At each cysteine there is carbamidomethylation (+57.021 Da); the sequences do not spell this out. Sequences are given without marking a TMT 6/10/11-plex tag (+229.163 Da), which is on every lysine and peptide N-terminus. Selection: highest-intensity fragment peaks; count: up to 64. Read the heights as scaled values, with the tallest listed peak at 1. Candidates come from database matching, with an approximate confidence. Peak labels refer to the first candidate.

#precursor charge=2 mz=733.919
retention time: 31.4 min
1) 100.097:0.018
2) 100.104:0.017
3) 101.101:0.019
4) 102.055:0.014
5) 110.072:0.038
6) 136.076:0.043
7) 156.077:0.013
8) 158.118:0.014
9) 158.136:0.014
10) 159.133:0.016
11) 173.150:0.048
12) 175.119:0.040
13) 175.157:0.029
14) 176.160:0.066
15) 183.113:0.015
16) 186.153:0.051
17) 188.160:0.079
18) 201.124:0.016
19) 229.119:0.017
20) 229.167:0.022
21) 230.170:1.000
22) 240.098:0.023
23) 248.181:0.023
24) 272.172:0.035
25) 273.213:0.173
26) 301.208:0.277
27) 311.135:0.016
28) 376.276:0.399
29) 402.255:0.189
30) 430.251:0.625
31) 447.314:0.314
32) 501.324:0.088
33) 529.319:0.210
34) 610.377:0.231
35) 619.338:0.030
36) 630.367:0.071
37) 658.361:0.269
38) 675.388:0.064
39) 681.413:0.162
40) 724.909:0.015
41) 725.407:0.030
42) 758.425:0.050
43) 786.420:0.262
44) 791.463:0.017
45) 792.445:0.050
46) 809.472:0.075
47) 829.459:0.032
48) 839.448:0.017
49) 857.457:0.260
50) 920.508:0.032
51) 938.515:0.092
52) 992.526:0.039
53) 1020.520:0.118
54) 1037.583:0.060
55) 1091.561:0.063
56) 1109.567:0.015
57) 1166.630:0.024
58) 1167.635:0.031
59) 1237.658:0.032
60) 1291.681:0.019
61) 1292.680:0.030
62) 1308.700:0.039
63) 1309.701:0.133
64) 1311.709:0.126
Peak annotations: 376.28: y1 +K, 447.31: y2 +A, 610.38: y3 +Y, 681.41: y4 +A, 809.47: y5 +Q, 938.52: y6 +E, 1037.58: y7 +V, 1166.63: y8 +E, 301.21: b1 +A, 430.25: b2 +E, 529.32: b3 +V, 658.36: b4 +E, 786.42: b5 +Q, 857.46: b6 +A, 1020.52: b7 +Y, 1091.56: b8 +A, 792.45: y5-NH3, 920.51: y6-H2O, 839.45: b6-H2O, 273.21: a1, 402.26: a2, 501.32: a3, 630.37: a4, 758.43: a5, 829.46: a6, 992.53: a7, 724.91: prec-H2O(2+), 725.41: prec-NH3(2+), 201.12: internal EV-CO, 229.12: internal EV, 102.06: imm(E), 136.08: imm(Y), 230.17: tag ion, 1167.64: y8 13C
Proposed peptide: AEVEQAYAK (prob. 0.99)
Formula: C60[13C]8H109N13[15N]2O20 | Monoisotopic mass: 1465.8182 Da | Protein match: Cdc42-interacting protein 4 (Trip10, Q8CJ53) | Residues the ladder does not order: none

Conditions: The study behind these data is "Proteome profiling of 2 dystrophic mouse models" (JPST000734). Sampled organism(s): Mus musculus. Sample conditions: strain: C57BL/6 background; material: tibialis anterior muscle; health: mixed: healthy and Duchenne muscular dystrophy models; time: 16 weeks of age; multiplexed genotypes: wild type, mdx, mdx52 (3 mice each); fraction: IEF fraction 47. Enzyme used for proteolysis: trypsin. The peptide ions were fragmented by HCD; the mass spectrometer was Q Exactive.